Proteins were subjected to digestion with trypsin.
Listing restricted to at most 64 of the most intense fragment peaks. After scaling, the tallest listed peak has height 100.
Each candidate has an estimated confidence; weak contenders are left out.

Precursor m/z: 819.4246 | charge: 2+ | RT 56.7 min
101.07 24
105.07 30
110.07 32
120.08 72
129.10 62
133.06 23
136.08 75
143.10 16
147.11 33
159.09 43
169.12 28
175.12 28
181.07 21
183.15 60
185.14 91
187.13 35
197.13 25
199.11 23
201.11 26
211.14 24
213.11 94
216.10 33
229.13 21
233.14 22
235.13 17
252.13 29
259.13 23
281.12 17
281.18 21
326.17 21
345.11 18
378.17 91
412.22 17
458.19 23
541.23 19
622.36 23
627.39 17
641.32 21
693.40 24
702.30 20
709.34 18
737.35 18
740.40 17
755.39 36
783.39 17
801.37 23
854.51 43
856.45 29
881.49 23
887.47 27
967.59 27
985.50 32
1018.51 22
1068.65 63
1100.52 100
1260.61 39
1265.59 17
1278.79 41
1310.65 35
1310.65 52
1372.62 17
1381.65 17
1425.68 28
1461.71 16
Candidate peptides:
* LVDPIDEYAFSQLK, 99%
Modifications: none | Formula: C76H116N16O24 | Calculated mass: 1636.8348 Da | Share of listed intensity explained: 23% | Cleavages seen: 7 of 13 | Observed mass: 1636.835 Da | Peptide ends: one end was not made by the enzyme | Order not fixed by the main ion series: L1-V2, P4-I5, F10-K14
Peaks accounted for: 101.07 is imm. Q, 120.08 is imm. F, 136.08 is imm. Y, 326.17 is DPI internal, 622.36 is y5, 693.40 is y6, 856.45 is y7, 985.50 is y8, 1100.52 is y9, 1310.65 is y11, 1425.68 is y12